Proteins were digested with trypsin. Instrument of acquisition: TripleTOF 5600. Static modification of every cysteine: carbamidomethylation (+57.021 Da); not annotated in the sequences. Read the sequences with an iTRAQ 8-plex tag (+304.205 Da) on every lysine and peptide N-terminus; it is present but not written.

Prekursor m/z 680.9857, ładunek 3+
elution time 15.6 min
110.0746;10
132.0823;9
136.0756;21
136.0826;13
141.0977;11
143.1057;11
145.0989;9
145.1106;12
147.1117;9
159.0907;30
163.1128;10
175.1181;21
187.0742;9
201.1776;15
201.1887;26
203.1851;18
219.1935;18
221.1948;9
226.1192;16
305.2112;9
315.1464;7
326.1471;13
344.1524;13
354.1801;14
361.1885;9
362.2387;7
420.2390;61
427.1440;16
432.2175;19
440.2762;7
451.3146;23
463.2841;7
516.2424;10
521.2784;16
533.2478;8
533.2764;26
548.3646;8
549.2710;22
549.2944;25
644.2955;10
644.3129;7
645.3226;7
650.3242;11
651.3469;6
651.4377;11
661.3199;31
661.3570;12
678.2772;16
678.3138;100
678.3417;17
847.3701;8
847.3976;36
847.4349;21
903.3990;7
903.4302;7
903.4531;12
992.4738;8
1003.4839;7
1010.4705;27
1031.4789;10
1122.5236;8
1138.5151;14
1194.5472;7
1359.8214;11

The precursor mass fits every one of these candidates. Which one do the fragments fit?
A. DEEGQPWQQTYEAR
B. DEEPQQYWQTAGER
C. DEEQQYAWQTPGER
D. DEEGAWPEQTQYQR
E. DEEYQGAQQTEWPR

Answer: B (DEEPQQYWQTAGER). b and y ions matched: 3 for A, 13 for B, 4 for C, 4 for D and 3 for E.

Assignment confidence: 99%
Peak annotations: y1 at 175.1181, y3 at 361.1885, y4 at 432.2175, y5 at 533.2764, y6 at 661.3199, y7 at 847.3976, y8 at 1010.4705, y9 at 1138.5151, b1 at 420.2390, b2 at 549.2710, b3 at 678.3138, b5 at 903.4302, b6 at 1031.4789, b7 at 1194.5472, y3-NH3 at 344.1524, y5-NH3 at 516.2424, y6-NH3 at 644.2955, y8-H2O at 992.4738, a2 at 521.2784, a3 at 650.3242, PQ internal at 226.1192, Imm-Y at 136.0756, Imm-W at 159.0907, cleaved tag at 305.2112